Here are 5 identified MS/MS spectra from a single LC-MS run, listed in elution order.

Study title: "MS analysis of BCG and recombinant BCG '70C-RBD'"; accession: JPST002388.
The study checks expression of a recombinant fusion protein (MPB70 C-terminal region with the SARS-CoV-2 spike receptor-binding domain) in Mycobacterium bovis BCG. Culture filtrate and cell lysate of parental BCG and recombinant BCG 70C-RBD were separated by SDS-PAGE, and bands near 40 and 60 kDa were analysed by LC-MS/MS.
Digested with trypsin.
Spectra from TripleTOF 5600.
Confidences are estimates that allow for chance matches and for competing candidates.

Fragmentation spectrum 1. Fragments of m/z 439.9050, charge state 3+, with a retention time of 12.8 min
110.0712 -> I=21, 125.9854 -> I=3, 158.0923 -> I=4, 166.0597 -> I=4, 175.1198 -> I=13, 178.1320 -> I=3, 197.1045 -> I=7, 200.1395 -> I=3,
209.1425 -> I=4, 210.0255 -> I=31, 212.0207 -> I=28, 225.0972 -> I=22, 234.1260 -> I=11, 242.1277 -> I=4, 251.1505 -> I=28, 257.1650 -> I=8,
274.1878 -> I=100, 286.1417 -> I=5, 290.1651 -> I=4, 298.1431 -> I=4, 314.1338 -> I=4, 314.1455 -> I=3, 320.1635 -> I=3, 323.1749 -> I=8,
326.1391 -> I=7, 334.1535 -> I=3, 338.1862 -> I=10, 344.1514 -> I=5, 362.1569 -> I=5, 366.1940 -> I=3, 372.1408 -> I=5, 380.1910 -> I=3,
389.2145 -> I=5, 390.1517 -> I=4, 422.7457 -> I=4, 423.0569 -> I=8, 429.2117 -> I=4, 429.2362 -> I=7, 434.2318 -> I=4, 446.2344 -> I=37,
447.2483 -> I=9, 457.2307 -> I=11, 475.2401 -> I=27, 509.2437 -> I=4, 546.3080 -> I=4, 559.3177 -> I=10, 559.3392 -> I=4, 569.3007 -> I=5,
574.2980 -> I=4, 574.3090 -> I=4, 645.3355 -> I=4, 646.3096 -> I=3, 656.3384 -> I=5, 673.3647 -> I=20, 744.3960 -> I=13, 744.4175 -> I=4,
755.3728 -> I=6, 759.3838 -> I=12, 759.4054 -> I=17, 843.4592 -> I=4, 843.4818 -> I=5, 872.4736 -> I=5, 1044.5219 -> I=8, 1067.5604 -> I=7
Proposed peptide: LHSHVANIGDVR
Conf.: almost certain
Modified residues: none
Matched peaks:
110.0712 -> I=21 (Imm-H), 125.9854 -> I=3 (?), 158.0923 -> I=4 (y(1)-NH3), 166.0597 -> I=4 (?), 175.1198 -> I=13 (y(1)), 178.1320 -> I=3 (?), 197.1045 -> I=7 (internal HS-CO), 200.1395 -> I=3 (?),
209.1425 -> I=4 (?), 210.0255 -> I=31 (?), 212.0207 -> I=28 (?), 225.0972 -> I=22 (internal HS), 234.1260 -> I=11 (?), 242.1277 -> I=4 (?), 251.1505 -> I=28 (b(2)), 257.1650 -> I=8 (y(2)-NH3),
274.1878 -> I=100 (y(2)), 286.1417 -> I=5 (internal IGD), 290.1651 -> I=4 (?), 298.1431 -> I=4 (?), 314.1338 -> I=4 (?), 314.1455 -> I=3 (?), 320.1635 -> I=3 (?), 323.1749 -> I=8 (b(6)++),
326.1391 -> I=7 (?), 334.1535 -> I=3 (?), 338.1862 -> I=10 (b(3)), 344.1514 -> I=5 (?), 362.1569 -> I=5 (internal HSH), 366.1940 -> I=3 (?), 372.1408 -> I=5 (?), 380.1910 -> I=3 (b(7)++),
389.2145 -> I=5 (y(3)), 390.1517 -> I=4 (?), 422.7457 -> I=4 (?), 423.0569 -> I=8 (?), 429.2117 -> I=4 (y(4)-NH3), 429.2362 -> I=7 (?), 434.2318 -> I=4 (precursor-NH3+++), 446.2344 -> I=37 (y(4)),
447.2483 -> I=9 (a(4)), 457.2307 -> I=11 (b(4)-H2O), 475.2401 -> I=27 (b(4)), 509.2437 -> I=4 (?), 546.3080 -> I=4 (?), 559.3177 -> I=10 (y(5)), 559.3392 -> I=4 (?), 569.3007 -> I=5 (?),
574.2980 -> I=4 (?), 574.3090 -> I=4 (b(5)), 645.3355 -> I=4 (b(6)), 646.3096 -> I=3 (?), 656.3384 -> I=5 (y(6)-NH3), 673.3647 -> I=20 (y(6)), 744.3960 -> I=13 (y(7)), 744.4175 -> I=4 (?),
755.3728 -> I=6 (?), 759.3838 -> I=12 (b(7)), 759.4054 -> I=17 (?), 843.4592 -> I=4 (y(8)), 843.4818 -> I=5 (?), 872.4736 -> I=5 (b(8)), 1044.5219 -> I=8 (b(10)), 1067.5604 -> I=7 (y(10))

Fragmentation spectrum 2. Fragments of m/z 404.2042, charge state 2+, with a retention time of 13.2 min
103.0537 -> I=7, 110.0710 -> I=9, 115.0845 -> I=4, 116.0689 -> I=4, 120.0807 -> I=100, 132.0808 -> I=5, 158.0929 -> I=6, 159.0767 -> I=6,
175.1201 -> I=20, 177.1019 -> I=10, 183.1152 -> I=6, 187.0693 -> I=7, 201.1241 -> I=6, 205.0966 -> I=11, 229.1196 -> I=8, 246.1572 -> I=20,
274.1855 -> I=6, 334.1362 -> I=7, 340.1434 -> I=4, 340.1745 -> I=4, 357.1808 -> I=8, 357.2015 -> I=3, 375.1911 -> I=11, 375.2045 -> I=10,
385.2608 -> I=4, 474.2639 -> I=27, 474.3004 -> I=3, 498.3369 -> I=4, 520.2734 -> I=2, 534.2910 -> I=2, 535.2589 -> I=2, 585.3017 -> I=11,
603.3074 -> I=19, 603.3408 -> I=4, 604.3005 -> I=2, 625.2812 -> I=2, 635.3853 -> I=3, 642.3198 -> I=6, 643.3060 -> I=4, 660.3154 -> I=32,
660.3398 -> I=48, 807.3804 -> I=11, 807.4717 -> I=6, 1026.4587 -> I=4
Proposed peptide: FGEVEAR
Conf.: almost certain
Modified residues: none
Matched peaks:
103.0537 -> I=7 (?), 110.0710 -> I=9 (?), 115.0845 -> I=4 (?), 116.0689 -> I=4 (?), 120.0807 -> I=100 (Imm-F), 132.0808 -> I=5 (?), 158.0929 -> I=6 (y(1)-NH3), 159.0767 -> I=6 (?),
175.1201 -> I=20 (y(1)), 177.1019 -> I=10 (a(2)), 183.1152 -> I=6 (?), 187.0693 -> I=7 (?), 201.1241 -> I=6 (?), 205.0966 -> I=11 (b(2)), 229.1196 -> I=8 (y(4)-NH3++), 246.1572 -> I=20 (y(2)),
274.1855 -> I=6 (?), 334.1362 -> I=7 (b(3)), 340.1434 -> I=4 (?), 340.1745 -> I=4 (?), 357.1808 -> I=8 (?), 357.2015 -> I=3 (?), 375.1911 -> I=11 (?), 375.2045 -> I=10 (y(3)),
385.2608 -> I=4 (?), 474.2639 -> I=27 (y(4)), 474.3004 -> I=3 (?), 498.3369 -> I=4 (?), 520.2734 -> I=2 (?), 534.2910 -> I=2 (?), 535.2589 -> I=2 (?), 585.3017 -> I=11 (y(5)-H2O),
603.3074 -> I=19 (y(5)), 603.3408 -> I=4 (?), 604.3005 -> I=2 (?), 625.2812 -> I=2 (?), 635.3853 -> I=3 (?), 642.3198 -> I=6 (y(6)-H2O), 643.3060 -> I=4 (y(6)-NH3), 660.3154 -> I=32 (?),
660.3398 -> I=48 (y(6)), 807.3804 -> I=11 (?), 807.4717 -> I=6 (?), 1026.4587 -> I=4 (?)

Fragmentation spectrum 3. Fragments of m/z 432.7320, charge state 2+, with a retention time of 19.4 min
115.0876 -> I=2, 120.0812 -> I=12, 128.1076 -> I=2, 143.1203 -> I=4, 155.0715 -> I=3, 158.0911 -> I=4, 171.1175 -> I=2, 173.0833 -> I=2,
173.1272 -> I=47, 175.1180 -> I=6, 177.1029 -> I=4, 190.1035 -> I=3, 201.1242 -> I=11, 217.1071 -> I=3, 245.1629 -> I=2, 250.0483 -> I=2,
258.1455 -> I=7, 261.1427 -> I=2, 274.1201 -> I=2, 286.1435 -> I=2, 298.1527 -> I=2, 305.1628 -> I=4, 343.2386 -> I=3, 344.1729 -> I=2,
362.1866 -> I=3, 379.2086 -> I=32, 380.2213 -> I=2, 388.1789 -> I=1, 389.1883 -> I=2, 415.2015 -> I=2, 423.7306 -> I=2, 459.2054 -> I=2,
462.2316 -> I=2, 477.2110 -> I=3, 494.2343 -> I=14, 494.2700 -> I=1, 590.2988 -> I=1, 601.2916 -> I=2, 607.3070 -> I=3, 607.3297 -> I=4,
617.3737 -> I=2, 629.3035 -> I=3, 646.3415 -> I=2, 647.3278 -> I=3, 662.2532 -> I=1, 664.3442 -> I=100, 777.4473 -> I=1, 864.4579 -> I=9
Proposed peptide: SLGLDGFR
Conf.: almost certain
Modified residues: none
Matched peaks:
115.0876 -> I=2 (?), 120.0812 -> I=12 (Imm-F), 128.1076 -> I=2 (?), 143.1203 -> I=4 (?), 155.0715 -> I=3 (?), 158.0911 -> I=4 (y(1)-NH3), 171.1175 -> I=2 (?), 173.0833 -> I=2 (?),
173.1272 -> I=47 (a(2)), 175.1180 -> I=6 (y(1)), 177.1029 -> I=4 (?), 190.1035 -> I=3 (?), 201.1242 -> I=11 (b(2)), 217.1071 -> I=3 (?), 245.1629 -> I=2 (?), 250.0483 -> I=2 (?),
258.1455 -> I=7 (b(3)), 261.1427 -> I=2 (?), 274.1201 -> I=2 (?), 286.1435 -> I=2 (?), 298.1527 -> I=2 (?), 305.1628 -> I=4 (y(2)-NH3), 343.2386 -> I=3 (?), 344.1729 -> I=2 (?),
362.1866 -> I=3 (y(3)-NH3), 379.2086 -> I=32 (y(3)), 380.2213 -> I=2 (?), 388.1789 -> I=1 (?), 389.1883 -> I=2 (?), 415.2015 -> I=2 (?), 423.7306 -> I=2 (precursor-H2O++), 459.2054 -> I=2 (?),
462.2316 -> I=2 (?), 477.2110 -> I=3 (y(4)-NH3), 494.2343 -> I=14 (y(4)), 494.2700 -> I=1 (?), 590.2988 -> I=1 (y(5)-NH3), 601.2916 -> I=2 (?), 607.3070 -> I=3 (?), 607.3297 -> I=4 (y(5)),
617.3737 -> I=2 (?), 629.3035 -> I=3 (?), 646.3415 -> I=2 (y(6)-H2O), 647.3278 -> I=3 (?), 662.2532 -> I=1 (?), 664.3442 -> I=100 (y(6)), 777.4473 -> I=1 (?), 864.4579 -> I=9 (precursor)

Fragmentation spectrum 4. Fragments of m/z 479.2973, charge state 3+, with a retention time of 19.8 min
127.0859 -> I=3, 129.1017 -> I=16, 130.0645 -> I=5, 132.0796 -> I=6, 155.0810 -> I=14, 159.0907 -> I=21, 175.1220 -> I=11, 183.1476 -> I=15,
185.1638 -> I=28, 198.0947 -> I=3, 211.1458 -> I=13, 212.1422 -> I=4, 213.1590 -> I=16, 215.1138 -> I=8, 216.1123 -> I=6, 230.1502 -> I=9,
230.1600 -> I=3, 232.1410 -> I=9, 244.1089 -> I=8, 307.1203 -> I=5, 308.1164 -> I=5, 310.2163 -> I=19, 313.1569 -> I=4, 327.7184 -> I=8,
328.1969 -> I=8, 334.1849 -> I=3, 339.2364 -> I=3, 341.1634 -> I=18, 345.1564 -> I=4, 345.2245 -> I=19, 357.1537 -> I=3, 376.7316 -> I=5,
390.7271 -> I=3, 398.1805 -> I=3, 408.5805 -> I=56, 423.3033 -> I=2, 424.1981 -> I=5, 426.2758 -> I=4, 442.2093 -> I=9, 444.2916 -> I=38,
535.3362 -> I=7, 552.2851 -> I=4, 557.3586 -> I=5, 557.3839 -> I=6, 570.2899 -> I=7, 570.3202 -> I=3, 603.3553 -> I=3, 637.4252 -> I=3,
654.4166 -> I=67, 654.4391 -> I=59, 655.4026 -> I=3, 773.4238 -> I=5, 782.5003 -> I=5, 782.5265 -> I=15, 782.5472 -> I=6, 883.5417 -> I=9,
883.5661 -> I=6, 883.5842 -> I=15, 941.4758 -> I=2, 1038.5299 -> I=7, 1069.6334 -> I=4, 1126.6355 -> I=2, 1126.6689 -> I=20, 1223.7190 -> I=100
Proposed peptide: LVPGWTKPIVIGR
Conf.: almost certain
Modified residues: none
Matched peaks:
127.0859 -> I=3 (internal PG-CO), 129.1017 -> I=16 (?), 130.0645 -> I=5 (?), 132.0796 -> I=6 (?), 155.0810 -> I=14 (internal PG), 159.0907 -> I=21 (Imm-W), 175.1220 -> I=11 (y(1)), 183.1476 -> I=15 (internal PI-CO),
185.1638 -> I=28 (a(2)), 198.0947 -> I=3 (?), 211.1458 -> I=13 (internal PI), 212.1422 -> I=4 (?), 213.1590 -> I=16 (b(2)), 215.1138 -> I=8 (y(2)-NH3), 216.1123 -> I=6 (internal GW-CO), 230.1502 -> I=9 (internal TK),
230.1600 -> I=3 (?), 232.1410 -> I=9 (y(2)), 244.1089 -> I=8 (internal GW), 307.1203 -> I=5 (?), 308.1164 -> I=5 (?), 310.2163 -> I=19 (b(3)), 313.1569 -> I=4 (?), 327.7184 -> I=8 (y(6)++),
328.1969 -> I=8 (y(3)-NH3), 334.1849 -> I=3 (?), 339.2364 -> I=3 (internal KPI), 341.1634 -> I=18 (internal PGW), 345.1564 -> I=4 (internal GWT), 345.2245 -> I=19 (y(3)), 357.1537 -> I=3 (?), 376.7316 -> I=5 (?),
390.7271 -> I=3 (?), 398.1805 -> I=3 (?), 408.5805 -> I=56 (y(11)+++), 423.3033 -> I=2 (?), 424.1981 -> I=5 (?), 426.2758 -> I=4 (?), 442.2093 -> I=9 (internal PGWT), 444.2916 -> I=38 (y(4)),
535.3362 -> I=7 (y(9)++), 552.2851 -> I=4 (?), 557.3586 -> I=5 (?), 557.3839 -> I=6 (y(5)), 570.2899 -> I=7 (?), 570.3202 -> I=3 (?), 603.3553 -> I=3 (y(11)-H2O++), 637.4252 -> I=3 (?),
654.4166 -> I=67 (?), 654.4391 -> I=59 (y(6)), 655.4026 -> I=3 (?), 773.4238 -> I=5 (?), 782.5003 -> I=5 (?), 782.5265 -> I=15 (y(7)), 782.5472 -> I=6 (?), 883.5417 -> I=9 (?),
883.5661 -> I=6 (y(8)), 883.5842 -> I=15 (?), 941.4758 -> I=2 (?), 1038.5299 -> I=7 (?), 1069.6334 -> I=4 (y(9)), 1126.6355 -> I=2 (?), 1126.6689 -> I=20 (y(10)), 1223.7190 -> I=100 (y(11))

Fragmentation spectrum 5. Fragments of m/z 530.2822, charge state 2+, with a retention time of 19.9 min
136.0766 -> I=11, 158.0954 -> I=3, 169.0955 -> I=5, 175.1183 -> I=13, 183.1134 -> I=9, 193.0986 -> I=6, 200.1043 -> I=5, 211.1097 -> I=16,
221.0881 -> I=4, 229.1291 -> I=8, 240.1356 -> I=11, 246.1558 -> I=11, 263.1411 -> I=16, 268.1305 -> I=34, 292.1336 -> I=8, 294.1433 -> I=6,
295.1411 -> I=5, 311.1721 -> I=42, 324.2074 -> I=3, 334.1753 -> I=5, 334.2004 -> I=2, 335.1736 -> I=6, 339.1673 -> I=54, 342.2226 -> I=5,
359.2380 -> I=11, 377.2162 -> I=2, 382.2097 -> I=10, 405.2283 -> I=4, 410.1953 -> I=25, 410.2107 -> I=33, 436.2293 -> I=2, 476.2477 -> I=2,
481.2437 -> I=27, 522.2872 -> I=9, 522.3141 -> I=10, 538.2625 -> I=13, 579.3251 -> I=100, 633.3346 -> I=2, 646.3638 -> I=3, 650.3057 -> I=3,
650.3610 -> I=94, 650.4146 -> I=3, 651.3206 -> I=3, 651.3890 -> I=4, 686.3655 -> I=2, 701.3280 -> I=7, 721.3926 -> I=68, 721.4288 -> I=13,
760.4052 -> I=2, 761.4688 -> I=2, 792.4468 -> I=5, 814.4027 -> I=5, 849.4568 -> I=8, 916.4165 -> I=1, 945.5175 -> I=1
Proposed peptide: (-17.03)-QVGAAAGYLAR
Conf.: almost certain
Modified residues: cyclisation to pyroglutamate on the N-terminus
Matched peaks:
136.0766 -> I=11 (Imm-Y), 158.0954 -> I=3 (y(1)-NH3), 169.0955 -> I=5 (?), 175.1183 -> I=13 (y(1)), 183.1134 -> I=9 (a(2)), 193.0986 -> I=6 (b(2)-H2O), 200.1043 -> I=5 (internal GAA), 211.1097 -> I=16 (b(2)),
221.0881 -> I=4 (?), 229.1291 -> I=8 (y(2)-NH3), 240.1356 -> I=11 (a(3)), 246.1558 -> I=11 (y(2)), 263.1411 -> I=16 (?), 268.1305 -> I=34 (b(3)), 292.1336 -> I=8 (?), 294.1433 -> I=6 (?),
295.1411 -> I=5 (?), 311.1721 -> I=42 (a(4)), 324.2074 -> I=3 (?), 334.1753 -> I=5 (internal GYL), 334.2004 -> I=2 (?), 335.1736 -> I=6 (?), 339.1673 -> I=54 (b(4)), 342.2226 -> I=5 (?),
359.2380 -> I=11 (y(3)), 377.2162 -> I=2 (?), 382.2097 -> I=10 (a(5)), 405.2283 -> I=4 (?), 410.1953 -> I=25 (?), 410.2107 -> I=33 (b(5)), 436.2293 -> I=2 (?), 476.2477 -> I=2 (?),
481.2437 -> I=27 (b(6)), 522.2872 -> I=9 (?), 522.3141 -> I=10 (?), 538.2625 -> I=13 (b(7)), 579.3251 -> I=100 (y(5)), 633.3346 -> I=2 (y(6)-NH3), 646.3638 -> I=3 (?), 650.3057 -> I=3 (?),
650.3610 -> I=94 (y(6)), 650.4146 -> I=3 (?), 651.3206 -> I=3 (?), 651.3890 -> I=4 (?), 686.3655 -> I=2 (?), 701.3280 -> I=7 (b(8)), 721.3926 -> I=68 (y(7)), 721.4288 -> I=13 (?),
760.4052 -> I=2 (?), 761.4688 -> I=2 (?), 792.4468 -> I=5 (y(8)), 814.4027 -> I=5 (b(9)), 849.4568 -> I=8 (y(9)), 916.4165 -> I=1 (?), 945.5175 -> I=1 (?)